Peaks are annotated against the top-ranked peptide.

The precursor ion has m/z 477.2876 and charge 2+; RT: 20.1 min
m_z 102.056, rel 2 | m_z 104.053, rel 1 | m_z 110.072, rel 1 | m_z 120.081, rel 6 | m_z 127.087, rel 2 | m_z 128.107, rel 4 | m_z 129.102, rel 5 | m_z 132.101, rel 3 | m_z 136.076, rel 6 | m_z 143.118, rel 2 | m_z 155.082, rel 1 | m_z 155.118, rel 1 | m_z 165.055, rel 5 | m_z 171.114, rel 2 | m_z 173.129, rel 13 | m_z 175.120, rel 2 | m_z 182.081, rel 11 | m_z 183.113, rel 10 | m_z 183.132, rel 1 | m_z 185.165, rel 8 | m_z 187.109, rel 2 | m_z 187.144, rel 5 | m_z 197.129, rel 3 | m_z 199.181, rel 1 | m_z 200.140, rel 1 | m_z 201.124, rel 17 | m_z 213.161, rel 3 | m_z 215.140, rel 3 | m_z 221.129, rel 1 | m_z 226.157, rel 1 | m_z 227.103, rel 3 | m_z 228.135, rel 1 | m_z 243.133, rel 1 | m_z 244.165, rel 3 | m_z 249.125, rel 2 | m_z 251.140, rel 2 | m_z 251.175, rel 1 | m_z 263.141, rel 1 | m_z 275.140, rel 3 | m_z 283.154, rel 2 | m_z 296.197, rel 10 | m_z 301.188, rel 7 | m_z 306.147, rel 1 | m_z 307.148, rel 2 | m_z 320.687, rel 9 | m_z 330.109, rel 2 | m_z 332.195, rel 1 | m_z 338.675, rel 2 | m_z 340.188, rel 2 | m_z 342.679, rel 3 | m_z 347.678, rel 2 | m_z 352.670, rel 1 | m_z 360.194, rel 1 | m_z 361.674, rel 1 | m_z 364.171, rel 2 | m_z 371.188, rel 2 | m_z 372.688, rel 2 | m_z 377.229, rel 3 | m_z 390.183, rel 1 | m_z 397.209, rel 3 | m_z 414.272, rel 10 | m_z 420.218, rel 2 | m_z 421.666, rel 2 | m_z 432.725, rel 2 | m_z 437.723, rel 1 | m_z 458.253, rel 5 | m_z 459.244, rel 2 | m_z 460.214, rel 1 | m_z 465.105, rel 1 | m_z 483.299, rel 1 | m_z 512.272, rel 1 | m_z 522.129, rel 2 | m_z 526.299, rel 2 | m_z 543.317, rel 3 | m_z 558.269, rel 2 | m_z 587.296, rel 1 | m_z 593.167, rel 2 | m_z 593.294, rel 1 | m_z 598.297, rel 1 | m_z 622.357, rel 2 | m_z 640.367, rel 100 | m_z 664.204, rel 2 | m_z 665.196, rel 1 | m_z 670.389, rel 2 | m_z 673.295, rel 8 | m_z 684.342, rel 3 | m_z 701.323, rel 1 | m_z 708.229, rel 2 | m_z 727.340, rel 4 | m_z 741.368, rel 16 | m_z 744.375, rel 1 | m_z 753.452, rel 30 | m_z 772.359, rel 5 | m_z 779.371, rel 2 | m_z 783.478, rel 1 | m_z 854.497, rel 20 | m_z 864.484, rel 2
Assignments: 244.165 = y2+ +PK, 301.188 = y3+ +G, 414.272 = y4+ +I, 543.317 = y5+ +E, 640.367 = y6+ +P, 320.687 = y6++, 753.452 = y7+ +I, 377.229 = y7++, 854.497 = y8+ +T, 201.124 = b2+ +VT, 129.102 = y1-H2O+, 226.157 = y2-H2O+, 622.357 = y6-H2O+, 183.113 = b2-H2O+, 296.197 = b3-H2O+, 173.129 = a2+, 127.087 = int. GP-CO, 143.118 = int. IG-CO, 155.082 = int. GP, 171.114 = int. IG, 187.144 = int. TI-CO, 197.129 = int. TI-H2O, 215.140 = int. TI, 227.103 = int. PE, 243.133 = int. EI, 340.188 = int. IPE, 397.209 = int. PEIG, 102.056 = E immonium
Putative IDs:
  VTIPEIGPK | 99%
Formula: C44H76N10O13
Explained intensity: 61%
Bonds covered: 7 of 8
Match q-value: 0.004
Observed mass: 952.561 Da
Order taken from the database: P8-K9

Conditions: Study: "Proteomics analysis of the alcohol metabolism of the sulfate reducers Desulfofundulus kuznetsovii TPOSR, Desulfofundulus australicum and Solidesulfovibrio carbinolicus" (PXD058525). Experimental condition: organism: Desulfofundulus kuznetsovii; strain: TPOSR; material: cells; genotype: wild type; treatment: electron donor: lactate (control); dose: 20 mM; time: mid-exponential phase; setting: 55 °C. The protease here was trypsin. Precursors were fragmented using HCD; instrument: Orbitrap Exploris 480.